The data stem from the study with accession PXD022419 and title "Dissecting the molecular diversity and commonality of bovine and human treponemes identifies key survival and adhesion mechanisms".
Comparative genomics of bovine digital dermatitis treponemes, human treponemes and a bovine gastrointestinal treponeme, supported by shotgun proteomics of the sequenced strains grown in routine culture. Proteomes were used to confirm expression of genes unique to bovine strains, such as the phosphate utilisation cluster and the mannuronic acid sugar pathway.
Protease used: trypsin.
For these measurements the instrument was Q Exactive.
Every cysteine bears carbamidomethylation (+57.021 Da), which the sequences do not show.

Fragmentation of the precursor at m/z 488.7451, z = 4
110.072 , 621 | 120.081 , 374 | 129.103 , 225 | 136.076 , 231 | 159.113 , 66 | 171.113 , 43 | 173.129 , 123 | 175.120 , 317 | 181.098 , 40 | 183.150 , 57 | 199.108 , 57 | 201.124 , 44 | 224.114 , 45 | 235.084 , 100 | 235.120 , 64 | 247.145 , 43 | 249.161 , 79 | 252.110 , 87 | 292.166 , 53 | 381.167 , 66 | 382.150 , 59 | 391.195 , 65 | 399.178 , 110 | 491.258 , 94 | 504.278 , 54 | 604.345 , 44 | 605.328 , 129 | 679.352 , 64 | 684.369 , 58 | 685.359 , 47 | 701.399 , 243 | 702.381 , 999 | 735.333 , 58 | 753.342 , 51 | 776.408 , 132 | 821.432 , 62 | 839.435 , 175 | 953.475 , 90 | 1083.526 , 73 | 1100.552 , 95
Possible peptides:
- KYTTDGSVFNHPTITDR (near certain)
Calculated mass: 1950.9436 Da
Error: +4.0 ppm
Cleavages seen: 10 of 16
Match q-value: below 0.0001
Precursor neutral mass: 1950.951 Da
Stretches of unproven order: K1-Y2, T3-S7, T15-D16
Ions assigned: y1 175.120, y3 391.195, y4 504.278, y5 605.328, y6 702.381, y7 839.435, y8 953.475, y9 1100.552, b2 292.166, b7 753.342, y6-H2O 684.369, y6-NH3 685.359, y7-H2O 821.432, y9-NH3 1083.526, b7-H2O 735.333, int. PT-CO 171.113, int. PT-H2O 181.098, int. PT 199.108, int. NH-CO 224.114, int. HP 235.120, int. VF 247.145, int. NH 252.110, int. FNH 399.178, imm H 110.072, imm F 120.081, imm Y 136.076